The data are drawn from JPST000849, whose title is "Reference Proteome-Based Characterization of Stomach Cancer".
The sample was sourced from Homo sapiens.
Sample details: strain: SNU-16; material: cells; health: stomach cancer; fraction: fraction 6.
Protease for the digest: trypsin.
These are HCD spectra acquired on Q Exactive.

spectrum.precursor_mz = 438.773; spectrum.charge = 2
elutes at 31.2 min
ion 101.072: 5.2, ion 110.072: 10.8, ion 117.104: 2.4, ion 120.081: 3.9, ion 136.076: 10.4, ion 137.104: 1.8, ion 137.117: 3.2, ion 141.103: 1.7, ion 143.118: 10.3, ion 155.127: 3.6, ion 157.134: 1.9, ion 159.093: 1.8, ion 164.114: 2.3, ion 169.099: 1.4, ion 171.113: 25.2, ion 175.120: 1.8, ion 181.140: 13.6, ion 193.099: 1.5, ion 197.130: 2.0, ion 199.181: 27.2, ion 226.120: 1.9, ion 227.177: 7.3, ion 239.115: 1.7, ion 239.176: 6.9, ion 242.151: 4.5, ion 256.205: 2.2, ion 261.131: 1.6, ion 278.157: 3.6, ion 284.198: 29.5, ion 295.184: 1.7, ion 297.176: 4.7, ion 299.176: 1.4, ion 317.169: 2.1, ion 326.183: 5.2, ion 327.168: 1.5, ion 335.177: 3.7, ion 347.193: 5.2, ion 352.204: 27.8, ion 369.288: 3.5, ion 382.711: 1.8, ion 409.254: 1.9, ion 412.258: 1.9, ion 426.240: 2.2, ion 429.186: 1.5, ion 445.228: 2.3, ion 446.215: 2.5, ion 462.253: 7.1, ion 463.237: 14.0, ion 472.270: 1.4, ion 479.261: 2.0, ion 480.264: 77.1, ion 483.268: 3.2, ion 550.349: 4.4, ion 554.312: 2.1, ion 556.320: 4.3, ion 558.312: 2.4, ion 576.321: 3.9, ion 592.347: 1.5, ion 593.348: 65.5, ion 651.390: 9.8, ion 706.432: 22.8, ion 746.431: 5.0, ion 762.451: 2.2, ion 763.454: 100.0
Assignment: IGLIQGNR(+6)
Chance of being right: 0.99
Molecular formula: C31[13C]6H67N13O11
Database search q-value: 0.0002
Protein: ATP-dependent 6-phosphofructokinase, muscle type (PFKM, P08237)
Protein's organism: Homo sapiens
Measured neutral mass: 875.531 Da
Residues the ladder does not order: none
Fragment assignments: 763.454 y7, 480.264 y4, 593.348 y5, 284.198 b3, 352.204 y3, 199.181 LI-CO internal, 171.113 b2, 706.432 y6, 463.237 y4-NH3, 181.140 y1, 143.118 a2, 227.177 LI internal, 462.253 y4-H2O, 101.072 immonium Q, 746.431 y7-NH3, 297.176 y5^2+, 242.151 IQ internal, 576.321 y5-NH3, 335.177 y3-NH3, 278.157 y2-NH3, 164.114 y1-NH3, 256.205 a3, 412.258 GLIQ internal, 295.184 y2